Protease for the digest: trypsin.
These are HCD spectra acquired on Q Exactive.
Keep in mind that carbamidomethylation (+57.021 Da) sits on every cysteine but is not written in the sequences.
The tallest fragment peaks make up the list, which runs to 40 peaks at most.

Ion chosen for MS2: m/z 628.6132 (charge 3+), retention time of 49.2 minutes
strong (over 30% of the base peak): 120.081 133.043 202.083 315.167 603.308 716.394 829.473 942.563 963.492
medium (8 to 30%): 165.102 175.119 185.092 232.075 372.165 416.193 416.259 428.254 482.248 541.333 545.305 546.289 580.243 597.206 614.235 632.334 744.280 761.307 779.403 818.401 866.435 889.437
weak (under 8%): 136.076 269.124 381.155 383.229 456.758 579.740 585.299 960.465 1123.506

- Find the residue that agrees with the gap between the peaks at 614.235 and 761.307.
  The gap is 147.072, which matches phenylalanine (F), residue mass 147.068.

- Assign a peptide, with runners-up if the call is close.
  ACGGPGNFCPSFSELQR
Confidence: 0.99

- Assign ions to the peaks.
  175.119 -> y1, 416.259 -> y3, 545.305 -> y4, 632.334 -> y5, 779.403 -> y6, 866.435 -> y7, 963.492 -> y8, 482.248 -> y8++, 1123.506 -> y9, 232.075 -> b2, 614.235 -> b7, 761.307 -> b8, 597.206 -> b7-NH3, 744.280 -> b8-NH3, 269.124 -> int. PGN, 416.193 -> int. PGNF, 120.081 -> Imm-F, 133.043 -> Imm-C(cam)
Probably mixed in: SNILLLGPTGSGK, 2+, precursor 628.87. Ions: 202.083 -> b2, 315.167 -> b3, 428.254 -> b4, 541.333 -> b5, 546.289 -> y6, 603.308 -> y7, 716.394 -> y8, 829.473 -> y9, 942.563 -> y10